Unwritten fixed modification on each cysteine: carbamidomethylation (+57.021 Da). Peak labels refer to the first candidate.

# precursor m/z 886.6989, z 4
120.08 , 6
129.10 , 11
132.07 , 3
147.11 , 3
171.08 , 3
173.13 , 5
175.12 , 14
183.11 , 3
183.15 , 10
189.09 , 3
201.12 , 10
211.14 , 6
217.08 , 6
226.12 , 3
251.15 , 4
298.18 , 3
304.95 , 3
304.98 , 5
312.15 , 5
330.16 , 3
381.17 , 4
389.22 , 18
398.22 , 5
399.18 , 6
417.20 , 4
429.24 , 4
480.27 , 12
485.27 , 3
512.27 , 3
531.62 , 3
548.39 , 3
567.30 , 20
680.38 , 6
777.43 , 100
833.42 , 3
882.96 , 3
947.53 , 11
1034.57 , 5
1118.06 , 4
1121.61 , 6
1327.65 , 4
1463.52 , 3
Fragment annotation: 175.12 [y1], 480.27 [y4], 567.30 [y5], 680.38 [y6], 777.43 [y7], 389.22 [y7²⁺], 947.53 [y9], 1034.57 [y10], 1121.61 [y11], 217.08 [b2], 330.16 [b3], 417.20 [b4], 1327.65 [b12], 833.42 [b16²⁺], 1118.06 [b24²⁺], 312.15 [b3-H2O], 399.18 [b4-H2O], 512.27 [b5-H2O], 189.09 [a2], 173.13 [internal-SL-CO], 183.11 [internal-SL-H2O], 183.15 [internal-LP-CO], 201.12 [internal-SL], 211.14 [internal-LP], 226.12 [internal-GPA], 251.15 [internal-HL], 298.18 [internal-SLP]
Candidates, best first:
- ESLSLPSHPLEHLGPALGGGGGGNTSSSGLPLSPAHR - 90%
Elemental formula: C152H243N47O51; Calculated mass: 3542.7866 Da; Precursor error: -5.7 ppm; Explained intensity: 82%; Bonds covered: 14 of 36; Precursor neutral mass: 3542.766 Da; Residues whose order the peaks leave open: E1-S2, L5-H12, L13-A16, L17-N24, T25-S26, G29-L30, P34-H36

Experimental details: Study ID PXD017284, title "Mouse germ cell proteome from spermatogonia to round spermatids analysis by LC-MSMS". Derived from Mus musculus. Sample conditions: material: male germ cells; fraction: fraction 4. Protease for the digest: trypsin. Spectra from Q Exactive HF, fragmentation method HCD.